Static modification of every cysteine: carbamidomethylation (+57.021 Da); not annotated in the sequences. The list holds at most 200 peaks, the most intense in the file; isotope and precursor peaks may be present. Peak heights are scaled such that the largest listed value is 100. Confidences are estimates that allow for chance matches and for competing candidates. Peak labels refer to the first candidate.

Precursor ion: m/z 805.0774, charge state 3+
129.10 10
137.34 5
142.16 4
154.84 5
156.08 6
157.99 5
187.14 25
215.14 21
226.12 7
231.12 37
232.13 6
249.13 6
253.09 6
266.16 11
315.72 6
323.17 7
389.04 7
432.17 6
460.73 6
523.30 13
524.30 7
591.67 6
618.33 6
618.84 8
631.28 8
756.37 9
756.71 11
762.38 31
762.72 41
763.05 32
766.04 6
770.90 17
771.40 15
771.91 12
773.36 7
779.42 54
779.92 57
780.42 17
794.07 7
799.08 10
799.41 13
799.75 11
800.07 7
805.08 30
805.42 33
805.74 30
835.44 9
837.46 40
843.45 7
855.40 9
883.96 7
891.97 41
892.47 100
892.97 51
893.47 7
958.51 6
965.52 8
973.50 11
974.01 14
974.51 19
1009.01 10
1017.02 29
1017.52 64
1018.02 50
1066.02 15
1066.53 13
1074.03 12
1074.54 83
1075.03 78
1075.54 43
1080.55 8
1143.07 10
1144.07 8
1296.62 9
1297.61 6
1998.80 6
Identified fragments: y5 at 523.30, y11^2+ at 618.33, y14^2+ at 779.42, y15^2+ at 843.45, y16^2+ at 891.97, y17^2+ at 973.50, y18^2+ at 1017.02, y19^2+ at 1074.54, y20^2+ at 1143.07, y20^3+ at 762.38, b2 at 266.16, b5 at 631.28, y9-NH3 at 958.51, y14-NH3^2+ at 770.90, y19-NH3^2+ at 1066.02, b2-NH3 at 249.13, p-H2O^3+ at 799.08, p^3+ at 805.08, internal PQP at 323.17, y11^2+ iso1 at 618.84, y20^3+ iso1 at 762.72, y20^3+ iso2 at 763.05, y14-NH3^2+ iso1 at 771.40, y14-NH3^2+ iso2 at 771.91, y14^2+ iso1 at 779.92, y14^2+ iso2 at 780.42, p-H2O^3+ iso1 at 799.41, p-H2O^3+ iso2 at 799.75, y17^2+ iso1 at 974.01, y17^2+ iso2 at 974.51, y18^2+ iso1 at 1017.52, y18^2+ iso2 at 1018.02, y19-NH3^2+ iso1 at 1066.53, y19^2+ iso1 at 1075.03, y19^2+ iso2 at 1075.54
Putative peptide: KHN[Deamidated]SYPQPPQPYPAQRPPGPR
Confidence in the match: 90%
Molecular formula: C109H161N33O30
Calculated monoisotopic mass: 2412.2087 Da
Protein match: Kinesin-like protein KIF1C (KIF1C, O43896)
Location: 1057-1077
Order not fixed by the main ion series: P8-Q10, P11-R16, P17-R21

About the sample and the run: Species sampled: Homo sapiens. Conditions of this sample: material: purified recombinant KIF1C-GFP; treatment: none (KIF1C alone); salt: 150 mM NaCl. Digested with trypsin. Data were collected on Orbitrap Fusion.